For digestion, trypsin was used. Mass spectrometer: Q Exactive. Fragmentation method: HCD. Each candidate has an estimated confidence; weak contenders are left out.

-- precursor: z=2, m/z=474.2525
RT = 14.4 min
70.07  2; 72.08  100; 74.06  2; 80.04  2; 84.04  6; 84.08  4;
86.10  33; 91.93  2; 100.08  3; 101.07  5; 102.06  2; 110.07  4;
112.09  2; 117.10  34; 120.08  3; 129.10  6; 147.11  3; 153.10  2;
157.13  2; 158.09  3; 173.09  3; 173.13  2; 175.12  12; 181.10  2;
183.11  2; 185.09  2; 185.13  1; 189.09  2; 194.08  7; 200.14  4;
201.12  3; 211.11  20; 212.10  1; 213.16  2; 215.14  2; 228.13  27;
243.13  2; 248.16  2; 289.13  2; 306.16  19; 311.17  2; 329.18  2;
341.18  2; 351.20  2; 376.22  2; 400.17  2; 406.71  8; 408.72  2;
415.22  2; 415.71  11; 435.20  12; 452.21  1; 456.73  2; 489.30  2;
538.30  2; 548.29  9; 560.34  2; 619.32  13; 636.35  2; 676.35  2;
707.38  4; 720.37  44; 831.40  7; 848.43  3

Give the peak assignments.
y1	175.12
y2	306.16
y3	435.20
y4	548.29
y5	619.32
y6	720.37
y7	848.43
b2	228.13
b3	329.18
y1-NH3	158.09
y2-NH3	289.13
y7-NH3	831.40
y7-H2O^2	415.71
b2-NH3	211.11
b3-H2O	311.17
a2	200.14
internal AI-CO	157.13
internal TA	173.09
internal AI	185.13
internal IE-CO	215.14
internal IE	243.13
internal TAIE	415.22
Imm-V	72.08
Imm-T	74.06
Imm-E-H2O	84.04
Imm-L/I	86.10
Imm-Q	101.07
Imm-E	102.06
Imm-R-NH3	112.09

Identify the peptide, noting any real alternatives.
* VQTAIEMR (99%)

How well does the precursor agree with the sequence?
Using the theoretical m/z of 474.2526, one obtains an error of -0.2 ppm.

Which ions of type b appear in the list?
b2 and b3.

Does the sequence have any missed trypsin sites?
No missed cleavages.

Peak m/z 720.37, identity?
Peak m/z 720.37 -> y6: the last 6 residues (TAIEMR), charge 1+.